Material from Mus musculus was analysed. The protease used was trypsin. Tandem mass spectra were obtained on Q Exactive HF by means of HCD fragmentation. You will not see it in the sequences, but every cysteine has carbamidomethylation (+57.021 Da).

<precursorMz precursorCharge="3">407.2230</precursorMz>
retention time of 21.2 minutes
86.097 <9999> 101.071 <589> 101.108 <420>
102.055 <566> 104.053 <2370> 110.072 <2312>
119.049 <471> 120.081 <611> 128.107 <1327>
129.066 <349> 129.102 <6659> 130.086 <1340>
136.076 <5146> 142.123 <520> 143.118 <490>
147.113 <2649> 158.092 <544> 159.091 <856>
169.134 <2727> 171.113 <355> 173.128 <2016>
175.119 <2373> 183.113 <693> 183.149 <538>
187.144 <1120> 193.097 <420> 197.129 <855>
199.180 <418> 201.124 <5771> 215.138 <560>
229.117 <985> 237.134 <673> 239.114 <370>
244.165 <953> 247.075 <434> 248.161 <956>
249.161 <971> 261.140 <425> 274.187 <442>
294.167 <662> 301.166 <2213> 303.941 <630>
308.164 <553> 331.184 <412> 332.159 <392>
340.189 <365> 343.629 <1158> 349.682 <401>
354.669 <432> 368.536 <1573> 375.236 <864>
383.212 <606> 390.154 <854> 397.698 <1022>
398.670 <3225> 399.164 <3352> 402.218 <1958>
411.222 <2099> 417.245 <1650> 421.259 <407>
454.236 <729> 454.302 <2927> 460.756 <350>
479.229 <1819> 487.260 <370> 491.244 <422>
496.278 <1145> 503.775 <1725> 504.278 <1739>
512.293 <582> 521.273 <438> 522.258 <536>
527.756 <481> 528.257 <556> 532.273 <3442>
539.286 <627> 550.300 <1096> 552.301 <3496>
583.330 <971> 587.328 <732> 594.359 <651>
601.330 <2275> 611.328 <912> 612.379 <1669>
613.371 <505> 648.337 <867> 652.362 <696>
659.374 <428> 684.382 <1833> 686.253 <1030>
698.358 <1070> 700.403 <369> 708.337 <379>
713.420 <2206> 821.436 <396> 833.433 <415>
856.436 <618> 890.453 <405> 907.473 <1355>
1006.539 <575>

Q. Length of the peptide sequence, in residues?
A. 11 amino acid residues.

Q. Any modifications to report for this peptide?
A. None to report.

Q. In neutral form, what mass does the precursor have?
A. Computed: 1218.647 Da. Method: (m/z − 1.00728) × 3.

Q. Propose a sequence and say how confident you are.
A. DLAVHTAHSLR
P(correct): 0.99

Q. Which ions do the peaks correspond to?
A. 86.097 -> imm. L/I; 110.072 -> imm. H; 158.092 -> y_1-NH3; 175.119 -> y_1; 201.124 -> a_2; 229.117 -> b_2; 331.184 -> y_9 3+; 375.236 -> y_3; 402.218 -> y_7-H2O 2+; 411.222 -> y_7 2+; 460.756 -> y_8 2+; 496.278 -> y_9 2+; 512.293 -> y_4; 583.330 -> y_5; 684.382 -> y_6; 821.436 -> y_7